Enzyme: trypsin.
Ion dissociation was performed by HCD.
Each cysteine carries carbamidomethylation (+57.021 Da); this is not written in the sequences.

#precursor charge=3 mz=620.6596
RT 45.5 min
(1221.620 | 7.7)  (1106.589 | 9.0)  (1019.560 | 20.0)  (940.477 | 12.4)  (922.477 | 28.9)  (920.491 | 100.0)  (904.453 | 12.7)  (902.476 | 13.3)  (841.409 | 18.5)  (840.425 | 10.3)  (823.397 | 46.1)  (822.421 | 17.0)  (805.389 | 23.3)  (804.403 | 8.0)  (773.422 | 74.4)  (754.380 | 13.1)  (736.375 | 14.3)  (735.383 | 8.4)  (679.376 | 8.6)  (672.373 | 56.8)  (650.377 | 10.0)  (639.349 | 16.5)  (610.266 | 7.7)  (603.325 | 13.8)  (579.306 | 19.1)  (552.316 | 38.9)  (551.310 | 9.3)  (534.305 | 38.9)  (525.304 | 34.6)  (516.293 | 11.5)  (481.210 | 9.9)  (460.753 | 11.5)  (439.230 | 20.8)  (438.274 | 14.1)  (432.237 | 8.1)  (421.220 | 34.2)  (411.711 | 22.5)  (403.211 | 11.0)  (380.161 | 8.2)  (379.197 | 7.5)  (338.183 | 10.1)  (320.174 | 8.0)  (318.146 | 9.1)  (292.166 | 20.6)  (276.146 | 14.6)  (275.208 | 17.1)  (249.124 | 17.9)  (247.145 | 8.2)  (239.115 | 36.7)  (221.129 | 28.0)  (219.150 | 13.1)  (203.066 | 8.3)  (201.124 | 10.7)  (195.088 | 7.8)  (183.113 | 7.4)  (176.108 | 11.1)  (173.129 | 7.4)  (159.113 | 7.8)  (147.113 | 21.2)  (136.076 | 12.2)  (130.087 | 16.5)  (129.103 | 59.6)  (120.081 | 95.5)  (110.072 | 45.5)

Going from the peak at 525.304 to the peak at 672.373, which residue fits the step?
The residue mass of phenylalanine (F) is 147.068, which matches the gap of 147.069.

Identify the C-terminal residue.
It is lysine (K).

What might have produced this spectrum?
HTVTLSN[+0.9840]SVFTFSYKK
Certainty: high

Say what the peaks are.
m/z 147.113: y1
m/z 275.208: y2
m/z 438.274: y3
m/z 525.304: y4
m/z 672.373: y5
m/z 773.422: y6
m/z 920.491: y7
m/z 460.753: y7^2
m/z 1019.560: y8
m/z 1106.589: y9
m/z 1221.620: y10
m/z 239.115: b2
m/z 338.183: b3
m/z 439.230: b4
m/z 552.316: b5
m/z 639.349: b6
m/z 320.174: b6^2
m/z 754.380: b7
m/z 841.409: b8
m/z 940.477: b9
m/z 129.103: y1-H2O
m/z 130.087: y1-NH3
m/z 902.476: y7-H2O
m/z 421.220: b4-H2O
m/z 534.305: b5-H2O
m/z 823.397: b8-H2O
m/z 173.129: int(TV-CO)
m/z 183.113: int(TV-H2O)
m/z 201.124: int(TV)
m/z 203.066: int(SN[+0.9840])
m/z 219.150: int(VF-CO)
m/z 221.129: int(FT-CO)
m/z 247.145: int(VF)
m/z 249.124: int(FT)
m/z 292.166: int(YK)
m/z 379.197: int(SYK)
m/z 110.072: imm(H)
m/z 120.081: imm(F)
m/z 136.076: imm(Y)

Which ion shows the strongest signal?
The ion at m/z 920.491 is y7, corresponding to the last 7 residues (FTFSYKK), charge 1+.

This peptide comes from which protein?
3 beta-hydroxysteroid dehydrogenase/Delta 5-->4-isomerase type 2 (HSD3B2, P26439), residues 317 to 332.

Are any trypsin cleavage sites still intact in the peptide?
1, located after K15.

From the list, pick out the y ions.
y1, y2, y3, y4, y5, y6, y7, y8, y9 and y10.